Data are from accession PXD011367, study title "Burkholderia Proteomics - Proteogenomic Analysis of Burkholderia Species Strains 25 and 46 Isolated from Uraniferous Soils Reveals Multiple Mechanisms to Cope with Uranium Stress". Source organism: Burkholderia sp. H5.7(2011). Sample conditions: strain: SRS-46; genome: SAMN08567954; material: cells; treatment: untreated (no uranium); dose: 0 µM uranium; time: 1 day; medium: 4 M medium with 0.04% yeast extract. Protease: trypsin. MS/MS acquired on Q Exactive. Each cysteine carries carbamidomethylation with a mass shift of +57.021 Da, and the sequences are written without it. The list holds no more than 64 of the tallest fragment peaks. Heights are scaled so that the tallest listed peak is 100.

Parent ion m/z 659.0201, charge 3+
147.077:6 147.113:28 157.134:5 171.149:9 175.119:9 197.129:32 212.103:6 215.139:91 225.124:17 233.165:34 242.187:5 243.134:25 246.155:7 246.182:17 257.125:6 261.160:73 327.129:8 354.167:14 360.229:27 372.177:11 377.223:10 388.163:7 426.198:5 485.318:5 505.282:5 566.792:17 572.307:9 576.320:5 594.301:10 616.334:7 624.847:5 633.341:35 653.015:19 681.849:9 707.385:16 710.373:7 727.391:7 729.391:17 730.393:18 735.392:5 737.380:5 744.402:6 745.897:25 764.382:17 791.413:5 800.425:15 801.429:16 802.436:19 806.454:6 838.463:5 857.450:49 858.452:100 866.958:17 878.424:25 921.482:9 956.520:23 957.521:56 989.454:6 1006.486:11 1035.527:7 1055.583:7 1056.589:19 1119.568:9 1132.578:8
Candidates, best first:
1. EIELKDKLQNMGAQMVK	firm, 99%
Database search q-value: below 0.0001
Neutral mass: 1974.038 Da
Order taken from the database: E1-I2, D6-K7
Ion assignments:
- 147.113: y1
- 215.139: a2
- 225.124: b2-H2O
- 242.187: LK internal
- 243.134: b2
- 246.182: y2
- 257.125: GAQ internal
- 354.167: b3-H2O
- 372.177: b3
- 377.223: y3
- 388.163: MGAQ internal
- 505.282: y4
- 576.320: y5
- 633.341: y6
- 653.015: precursor-H2O(3+)
- 681.849: y12(2+)
- 710.373: b6-H2O
- 737.380: y13-NH3(2+)
- 745.897: y13(2+)
- 764.382: y7
- 802.436: y14(2+)
- 838.463: b7-H2O
- 858.452: y15-NH3(2+)
- 866.958: y15(2+)
- 878.424: y8
- 989.454: y9-NH3
- 1006.486: y9
- 1119.568: y10